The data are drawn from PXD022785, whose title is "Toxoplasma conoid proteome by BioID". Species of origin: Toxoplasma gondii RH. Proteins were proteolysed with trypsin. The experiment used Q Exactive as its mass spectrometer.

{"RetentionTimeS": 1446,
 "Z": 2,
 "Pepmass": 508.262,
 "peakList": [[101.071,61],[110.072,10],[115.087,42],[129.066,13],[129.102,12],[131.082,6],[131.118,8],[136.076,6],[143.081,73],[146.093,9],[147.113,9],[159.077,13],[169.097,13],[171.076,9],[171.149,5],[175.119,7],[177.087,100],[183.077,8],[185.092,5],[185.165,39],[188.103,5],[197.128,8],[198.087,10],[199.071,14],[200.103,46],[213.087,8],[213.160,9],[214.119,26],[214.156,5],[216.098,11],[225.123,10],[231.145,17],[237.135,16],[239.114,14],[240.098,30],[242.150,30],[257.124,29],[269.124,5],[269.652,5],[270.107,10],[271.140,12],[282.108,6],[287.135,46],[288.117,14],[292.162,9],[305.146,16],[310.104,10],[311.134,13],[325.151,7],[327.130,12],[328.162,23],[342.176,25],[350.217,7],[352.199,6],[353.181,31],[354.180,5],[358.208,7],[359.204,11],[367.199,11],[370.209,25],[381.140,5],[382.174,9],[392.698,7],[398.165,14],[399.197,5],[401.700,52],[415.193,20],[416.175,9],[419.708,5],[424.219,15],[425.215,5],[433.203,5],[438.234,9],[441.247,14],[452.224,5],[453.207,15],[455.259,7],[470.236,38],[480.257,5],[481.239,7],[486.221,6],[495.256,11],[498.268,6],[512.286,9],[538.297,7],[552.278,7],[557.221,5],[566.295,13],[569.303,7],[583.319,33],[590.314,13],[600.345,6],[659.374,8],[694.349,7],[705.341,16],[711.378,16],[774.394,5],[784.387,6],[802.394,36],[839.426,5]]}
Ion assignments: y2 +SA (177.087); y3 +Q (305.146); y4 +Q (433.203); b2 +AA (143.081); b3 +A (214.119); b4 +Q (342.176); b5 +Q (470.236); b6 +L (583.319); b7 +Q (711.378); y2-H2O (159.077); y3-H2O (287.135); y3-NH3 (288.117); y4-H2O (415.193); y4-NH3 (416.175); y7-H2O (784.387); b4-NH3 (325.151); b5-H2O (452.224); b5-NH3 (453.207); b6-NH3 (566.295); b7-NH3 (694.349); a2 (115.087); internal-AAQ (271.140); internal-AQQ (328.162); internal-QQL (370.209); internal-AAQQ (399.197); internal-AQQL (441.247); internal-QQLQ (498.268); imm(Q) (101.071)
Ranked matches:
- AAAQQLQQSA (0.99)
Mods: none | Molecular formula: C41H70N14O16 | Explained intensity: 44% | Cleavages seen: 7 of 9 | From protein: Uncharacterized protein (BN1205_038970, B9PXV0) | Location: 442-451 | Protein's organism: Toxoplasma gondii | Observed mass: 1014.509 Da | Residues whose order the peaks leave open: S9-A10